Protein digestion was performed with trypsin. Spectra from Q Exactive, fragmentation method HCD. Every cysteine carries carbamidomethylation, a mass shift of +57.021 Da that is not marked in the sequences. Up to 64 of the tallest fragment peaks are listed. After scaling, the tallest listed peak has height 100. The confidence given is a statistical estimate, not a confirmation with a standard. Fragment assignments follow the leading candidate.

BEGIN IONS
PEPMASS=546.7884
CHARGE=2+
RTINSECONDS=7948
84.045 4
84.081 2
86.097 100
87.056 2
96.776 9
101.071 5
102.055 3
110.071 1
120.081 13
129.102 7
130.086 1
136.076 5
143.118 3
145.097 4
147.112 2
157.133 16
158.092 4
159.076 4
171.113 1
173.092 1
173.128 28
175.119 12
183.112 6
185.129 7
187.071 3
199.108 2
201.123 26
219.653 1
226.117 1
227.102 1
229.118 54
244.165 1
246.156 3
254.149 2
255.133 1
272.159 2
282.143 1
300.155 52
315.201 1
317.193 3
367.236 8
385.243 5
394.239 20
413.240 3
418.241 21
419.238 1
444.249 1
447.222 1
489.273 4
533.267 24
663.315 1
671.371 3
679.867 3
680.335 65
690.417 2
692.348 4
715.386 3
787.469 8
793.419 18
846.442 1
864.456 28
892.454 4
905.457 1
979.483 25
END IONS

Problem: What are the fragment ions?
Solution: {"175.119": "y1", "246.156": "y2", "317.193": "y3", "418.241": "y4", "533.267": "y5", "680.335": "y6", "793.419": "y7", "864.456": "y8", "979.483": "y9", "229.118": "b2", "300.155": "b3", "413.240": "b4", "158.092": "y1-NH3", "663.315": "y6-NH3", "846.442": "y8-H2O", "282.143": "b3-H2O", "201.123": "a2", "272.159": "a3", "385.243": "a4", "145.097": "TA-CO internal", "157.133": "AL-CO internal", "159.076": "DA-CO internal", "173.092": "TA internal", "185.129": "AL internal", "187.071": "DA internal", "447.222": "DALF internal", "86.097": "imm. L/I", "120.081": "imm. F"}

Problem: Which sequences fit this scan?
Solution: IDALFDTAAR
Match probability: 0.99

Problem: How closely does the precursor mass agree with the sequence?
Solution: By calculation the m/z is 546.7878, which means an error of +1.0 ppm.

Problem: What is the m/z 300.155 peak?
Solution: The ion observed at m/z 300.155 is b3. It represents the first 3 residues (IDA), charge 1+.

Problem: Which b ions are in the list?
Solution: b2, b3 and b4.